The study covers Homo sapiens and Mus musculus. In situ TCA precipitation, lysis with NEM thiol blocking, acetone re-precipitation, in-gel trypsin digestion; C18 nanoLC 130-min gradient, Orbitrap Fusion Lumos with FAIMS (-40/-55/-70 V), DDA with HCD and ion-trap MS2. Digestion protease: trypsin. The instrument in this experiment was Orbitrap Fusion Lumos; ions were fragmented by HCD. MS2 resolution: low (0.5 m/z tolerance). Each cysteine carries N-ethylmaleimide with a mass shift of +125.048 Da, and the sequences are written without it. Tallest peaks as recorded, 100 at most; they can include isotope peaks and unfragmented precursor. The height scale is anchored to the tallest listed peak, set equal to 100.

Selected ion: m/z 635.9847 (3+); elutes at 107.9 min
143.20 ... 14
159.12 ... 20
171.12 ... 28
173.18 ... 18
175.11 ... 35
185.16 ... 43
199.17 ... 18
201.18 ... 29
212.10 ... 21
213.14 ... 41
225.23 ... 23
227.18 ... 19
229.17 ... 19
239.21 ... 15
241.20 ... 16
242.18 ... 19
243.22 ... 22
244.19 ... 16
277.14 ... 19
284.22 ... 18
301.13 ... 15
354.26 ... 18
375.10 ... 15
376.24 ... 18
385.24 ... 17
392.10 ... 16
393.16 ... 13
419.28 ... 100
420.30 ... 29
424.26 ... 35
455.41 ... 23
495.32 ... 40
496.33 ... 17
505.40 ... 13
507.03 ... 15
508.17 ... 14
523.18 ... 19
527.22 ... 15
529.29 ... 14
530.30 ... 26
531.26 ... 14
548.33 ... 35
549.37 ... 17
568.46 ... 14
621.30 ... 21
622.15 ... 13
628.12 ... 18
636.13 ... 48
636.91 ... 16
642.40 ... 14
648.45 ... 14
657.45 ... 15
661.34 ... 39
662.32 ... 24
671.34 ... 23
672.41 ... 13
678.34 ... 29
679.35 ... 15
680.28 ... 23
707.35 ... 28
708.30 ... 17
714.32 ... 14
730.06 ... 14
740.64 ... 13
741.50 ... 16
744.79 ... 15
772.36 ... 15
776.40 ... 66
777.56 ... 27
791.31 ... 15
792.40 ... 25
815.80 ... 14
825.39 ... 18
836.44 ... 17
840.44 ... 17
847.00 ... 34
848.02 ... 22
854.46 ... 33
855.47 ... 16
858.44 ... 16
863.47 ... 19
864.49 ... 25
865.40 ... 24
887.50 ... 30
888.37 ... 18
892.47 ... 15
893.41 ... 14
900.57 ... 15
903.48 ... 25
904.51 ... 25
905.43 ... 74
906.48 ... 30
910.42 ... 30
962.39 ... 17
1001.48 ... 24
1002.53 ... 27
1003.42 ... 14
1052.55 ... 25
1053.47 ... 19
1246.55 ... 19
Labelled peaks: 175.11 (y1) | 419.28 (y3) | 548.33 (y4) | 661.34 (y5) | 776.40 (y6) | 905.43 (y7) | 1052.55 (y8) | 527.22 (y8 2+) | 171.12 (b1) | 284.22 (b2) | 495.32 (b4) | 707.35 (b6) | 354.26 (b6 2+) | 854.46 (b7) | 1001.48 (b8) | 530.30 (y4-H2O) | 836.44 (b7-H2O) | 420.30 (y3 isotope) | 496.33 (b4 isotope) | 549.37 (y4 isotope) | 777.56 (y6 isotope) | 855.47 (b7 isotope) | 906.48 (y7 isotope) | 1053.47 (y8 isotope)
Proposed peptides:
1) (+42.01)-KIPNPDFFEDLEPFR, 85%
Mods: acetylation on the N-terminus
Elemental formula: C90H128N20O26
Calculated monoisotopic mass: 1904.9309 Da
Precursor mass error: +0.7 ppm
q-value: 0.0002
Precursor neutral mass: 1904.932 Da
Residues whose order the peaks leave open: P3-N4, P5-D6, P13-F14